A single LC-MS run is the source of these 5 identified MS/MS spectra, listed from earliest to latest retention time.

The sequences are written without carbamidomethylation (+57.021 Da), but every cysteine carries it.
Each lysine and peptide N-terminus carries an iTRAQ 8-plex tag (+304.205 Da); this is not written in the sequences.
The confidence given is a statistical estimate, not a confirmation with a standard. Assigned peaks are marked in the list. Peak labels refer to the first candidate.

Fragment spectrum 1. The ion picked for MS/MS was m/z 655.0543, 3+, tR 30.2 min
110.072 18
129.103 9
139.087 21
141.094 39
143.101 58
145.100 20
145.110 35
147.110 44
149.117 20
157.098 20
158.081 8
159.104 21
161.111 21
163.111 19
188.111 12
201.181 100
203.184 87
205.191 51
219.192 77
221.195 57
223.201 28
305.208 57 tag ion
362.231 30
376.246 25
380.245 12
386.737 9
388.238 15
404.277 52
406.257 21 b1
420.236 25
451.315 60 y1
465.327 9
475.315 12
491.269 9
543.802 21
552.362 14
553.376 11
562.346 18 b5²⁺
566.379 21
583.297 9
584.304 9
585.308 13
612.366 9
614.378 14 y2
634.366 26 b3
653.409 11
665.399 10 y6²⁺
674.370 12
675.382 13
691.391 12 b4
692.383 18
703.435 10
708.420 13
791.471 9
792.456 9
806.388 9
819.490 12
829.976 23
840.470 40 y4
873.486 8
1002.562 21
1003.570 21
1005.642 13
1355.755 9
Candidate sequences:
1. TIDGKPEYK | 90%
Chemical formula: C68[13C]21H147N20[15N]3O25; Theoretical neutral mass: 1962.1554 Da; Mass error: -7.3 ppm

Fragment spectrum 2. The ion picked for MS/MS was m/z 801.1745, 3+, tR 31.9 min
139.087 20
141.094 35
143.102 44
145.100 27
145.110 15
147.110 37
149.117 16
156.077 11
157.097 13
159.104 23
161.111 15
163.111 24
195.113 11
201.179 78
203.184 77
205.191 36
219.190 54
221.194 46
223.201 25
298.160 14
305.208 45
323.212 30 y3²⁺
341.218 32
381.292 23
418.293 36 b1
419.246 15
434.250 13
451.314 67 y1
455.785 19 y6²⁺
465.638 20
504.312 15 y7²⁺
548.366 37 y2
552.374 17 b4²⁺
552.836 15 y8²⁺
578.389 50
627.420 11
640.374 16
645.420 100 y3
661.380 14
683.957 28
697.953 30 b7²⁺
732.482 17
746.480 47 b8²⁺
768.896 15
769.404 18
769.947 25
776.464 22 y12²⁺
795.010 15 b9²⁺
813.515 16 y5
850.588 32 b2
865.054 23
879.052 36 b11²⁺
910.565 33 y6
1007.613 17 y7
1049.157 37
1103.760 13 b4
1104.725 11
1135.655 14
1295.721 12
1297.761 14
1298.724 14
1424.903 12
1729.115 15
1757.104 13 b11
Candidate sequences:
1. LKPRPPPPPPAPPK | 99%
Chemical formula: C93[13C]21H189N28[15N]3O24; Theoretical neutral mass: 2400.5137 Da; Mass error: -5.0 ppm; From protein: Titin (A0A480SN35)

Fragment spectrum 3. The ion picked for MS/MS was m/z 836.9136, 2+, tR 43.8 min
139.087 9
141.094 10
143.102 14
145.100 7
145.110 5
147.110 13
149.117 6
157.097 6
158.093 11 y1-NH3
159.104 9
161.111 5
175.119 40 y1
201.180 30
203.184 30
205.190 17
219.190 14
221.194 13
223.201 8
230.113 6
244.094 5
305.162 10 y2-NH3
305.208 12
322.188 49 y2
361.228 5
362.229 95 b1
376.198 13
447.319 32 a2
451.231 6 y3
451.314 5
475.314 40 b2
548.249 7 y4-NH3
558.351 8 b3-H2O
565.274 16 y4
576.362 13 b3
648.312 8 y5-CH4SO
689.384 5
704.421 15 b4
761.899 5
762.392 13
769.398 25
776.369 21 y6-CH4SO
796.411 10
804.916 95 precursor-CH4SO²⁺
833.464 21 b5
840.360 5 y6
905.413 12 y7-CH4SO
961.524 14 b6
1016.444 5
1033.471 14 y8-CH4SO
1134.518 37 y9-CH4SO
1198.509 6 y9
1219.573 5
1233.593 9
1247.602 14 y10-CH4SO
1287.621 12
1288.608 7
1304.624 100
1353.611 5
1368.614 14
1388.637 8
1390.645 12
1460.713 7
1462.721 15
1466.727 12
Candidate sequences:
1. GITQEQM[Oxidation]NEFR | 99%
Chemical formula: C63[13C]7H113N20[15N]O24S; Theoretical neutral mass: 1671.8193 Da; Mass error: -4.0 ppm; From protein: Actinin alpha 2 (ACTN2, A0A8D1QD64)

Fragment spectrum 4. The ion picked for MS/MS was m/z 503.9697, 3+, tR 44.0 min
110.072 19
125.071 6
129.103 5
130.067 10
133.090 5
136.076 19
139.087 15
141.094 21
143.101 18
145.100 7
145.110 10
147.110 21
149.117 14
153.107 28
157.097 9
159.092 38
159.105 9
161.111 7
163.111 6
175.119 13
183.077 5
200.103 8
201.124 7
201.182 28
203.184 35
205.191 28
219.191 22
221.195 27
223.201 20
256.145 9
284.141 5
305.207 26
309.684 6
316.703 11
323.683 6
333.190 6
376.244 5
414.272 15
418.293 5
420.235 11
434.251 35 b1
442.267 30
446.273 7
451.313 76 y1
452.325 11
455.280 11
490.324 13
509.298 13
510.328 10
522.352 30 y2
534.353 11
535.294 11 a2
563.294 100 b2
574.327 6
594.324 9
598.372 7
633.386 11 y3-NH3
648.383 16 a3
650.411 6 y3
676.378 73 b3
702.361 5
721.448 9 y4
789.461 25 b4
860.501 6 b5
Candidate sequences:
1. EEILAQAK | 95%
Chemical formula: C53[13C]14H116N16[15N]2O20; Theoretical neutral mass: 1508.9024 Da; Mass error: -10.0 ppm

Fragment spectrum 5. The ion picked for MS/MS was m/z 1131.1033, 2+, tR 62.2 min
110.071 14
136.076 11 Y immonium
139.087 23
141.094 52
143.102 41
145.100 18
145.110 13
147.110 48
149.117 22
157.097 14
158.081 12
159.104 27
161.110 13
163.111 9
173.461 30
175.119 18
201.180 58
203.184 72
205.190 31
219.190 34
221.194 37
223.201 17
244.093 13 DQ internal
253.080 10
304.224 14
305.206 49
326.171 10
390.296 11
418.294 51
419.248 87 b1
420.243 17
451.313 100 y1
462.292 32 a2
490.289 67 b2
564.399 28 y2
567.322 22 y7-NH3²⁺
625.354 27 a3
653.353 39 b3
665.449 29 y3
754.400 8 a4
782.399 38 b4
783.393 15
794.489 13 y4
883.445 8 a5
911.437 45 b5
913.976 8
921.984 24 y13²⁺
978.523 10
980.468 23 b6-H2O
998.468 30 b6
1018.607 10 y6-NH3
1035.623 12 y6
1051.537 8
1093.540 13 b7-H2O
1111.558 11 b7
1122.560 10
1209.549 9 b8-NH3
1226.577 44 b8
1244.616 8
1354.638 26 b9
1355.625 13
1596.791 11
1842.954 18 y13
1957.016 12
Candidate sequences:
1. NAYEESLDQLETLK | 99%
Chemical formula: C85[13C]14H161N23[15N]2O34; Theoretical neutral mass: 2260.2048 Da; Mass error: -5.6 ppm

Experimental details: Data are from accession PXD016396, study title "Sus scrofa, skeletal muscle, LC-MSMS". Organism: Sus scrofa domesticus. Muscle lysed in SDS/urea buffer with PMSF, reduced with TCEP, alkylated with iodoacetamide, trypsin digested, iTRAQ 8-plex labelled, pooled and fractionated; nano-LC-MS/MS on an Orbitrap instrument. Experimental condition: run type: fraction series; strain: Duroc x Landrace x Large White crossbred; material: longissimus dorsi skeletal muscle; multiplexed diets: control (1.31% lysine), lysine deficiency (0.83% lysine), lysine rescue, pooled reference; fraction: 10. Digestion: trypsin. Spectra were recorded on Orbitrap Fusion using HCD fragmentation.